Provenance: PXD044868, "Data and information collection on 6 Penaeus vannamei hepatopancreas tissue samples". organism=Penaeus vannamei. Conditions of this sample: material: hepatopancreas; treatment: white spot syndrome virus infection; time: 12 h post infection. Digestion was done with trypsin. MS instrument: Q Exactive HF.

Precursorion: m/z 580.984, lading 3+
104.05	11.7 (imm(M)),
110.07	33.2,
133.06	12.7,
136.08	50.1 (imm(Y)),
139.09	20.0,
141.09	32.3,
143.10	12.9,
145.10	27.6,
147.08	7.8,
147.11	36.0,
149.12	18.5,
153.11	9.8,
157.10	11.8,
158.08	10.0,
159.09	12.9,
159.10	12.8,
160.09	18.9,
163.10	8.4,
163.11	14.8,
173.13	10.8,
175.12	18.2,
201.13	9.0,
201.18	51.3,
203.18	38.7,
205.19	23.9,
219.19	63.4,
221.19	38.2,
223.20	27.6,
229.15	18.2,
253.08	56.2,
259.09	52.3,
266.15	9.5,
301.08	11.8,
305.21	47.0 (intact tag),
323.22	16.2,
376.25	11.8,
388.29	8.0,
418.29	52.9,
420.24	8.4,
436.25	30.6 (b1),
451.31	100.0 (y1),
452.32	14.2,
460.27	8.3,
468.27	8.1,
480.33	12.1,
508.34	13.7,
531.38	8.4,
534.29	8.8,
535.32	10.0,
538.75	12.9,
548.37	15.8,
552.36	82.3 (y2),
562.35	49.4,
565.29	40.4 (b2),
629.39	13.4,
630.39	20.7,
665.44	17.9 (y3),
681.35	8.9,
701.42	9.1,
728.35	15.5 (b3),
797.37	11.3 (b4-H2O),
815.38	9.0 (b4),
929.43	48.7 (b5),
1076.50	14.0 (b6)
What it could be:
  (+304.21)-MEYSNFLTK(+304.21) 99%
Calculated mass: 1739.9378 Da; Bonds covered: 8 of 8; From protein: glutamate carboxypeptidase II (C7M84_003149, A0A423TNU3); Location: 603-611; Termini: one end was not made by the enzyme